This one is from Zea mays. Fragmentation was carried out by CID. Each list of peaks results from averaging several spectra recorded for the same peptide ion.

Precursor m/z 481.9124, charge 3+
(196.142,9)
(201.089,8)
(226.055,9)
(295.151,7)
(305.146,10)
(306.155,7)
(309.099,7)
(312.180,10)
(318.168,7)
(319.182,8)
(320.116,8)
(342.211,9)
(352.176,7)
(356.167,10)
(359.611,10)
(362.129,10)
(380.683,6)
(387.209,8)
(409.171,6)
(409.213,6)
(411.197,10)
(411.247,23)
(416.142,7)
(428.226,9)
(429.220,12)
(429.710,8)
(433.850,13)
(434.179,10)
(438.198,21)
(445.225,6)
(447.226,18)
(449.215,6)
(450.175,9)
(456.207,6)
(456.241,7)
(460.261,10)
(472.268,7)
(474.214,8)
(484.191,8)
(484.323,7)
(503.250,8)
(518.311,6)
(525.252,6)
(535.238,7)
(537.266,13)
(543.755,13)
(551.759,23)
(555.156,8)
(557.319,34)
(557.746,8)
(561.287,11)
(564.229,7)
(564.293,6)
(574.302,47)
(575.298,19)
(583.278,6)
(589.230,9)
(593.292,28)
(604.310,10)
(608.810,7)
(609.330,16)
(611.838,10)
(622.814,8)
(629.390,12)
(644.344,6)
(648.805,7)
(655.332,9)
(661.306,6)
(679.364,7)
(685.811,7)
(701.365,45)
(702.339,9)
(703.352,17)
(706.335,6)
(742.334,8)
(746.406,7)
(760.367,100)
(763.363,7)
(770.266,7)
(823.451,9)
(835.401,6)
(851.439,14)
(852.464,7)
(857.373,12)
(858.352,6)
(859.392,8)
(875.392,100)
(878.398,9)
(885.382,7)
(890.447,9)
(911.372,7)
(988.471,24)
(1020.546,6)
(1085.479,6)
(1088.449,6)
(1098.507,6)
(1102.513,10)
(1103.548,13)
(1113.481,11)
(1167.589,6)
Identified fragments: 312.180 = y2 +HR; 411.247 = y3 +V; 574.302 = y4 +Y; 703.352 = y5 +E; 352.176 = y5 2+; 760.367 = y6 +G; 380.683 = y6 2+; 875.392 = y7 +D; 438.198 = y7 2+; 988.471 = y8 +I; 1102.513 = y9 +N; 551.759 = y9 2+; 456.241 = b4; 295.151 = y2-NH3; 857.373 = y7-H2O; 858.352 = y7-NH3; 1085.479 = y9-NH3; 575.298 = y4 13C
Proposed sequence: DLINIDGEYVHR
Estimated confidence: secure, 99%
Runners-up: none close
Theoretical neutral mass: 1442.7154 Da | Cleavages seen: 8 of 11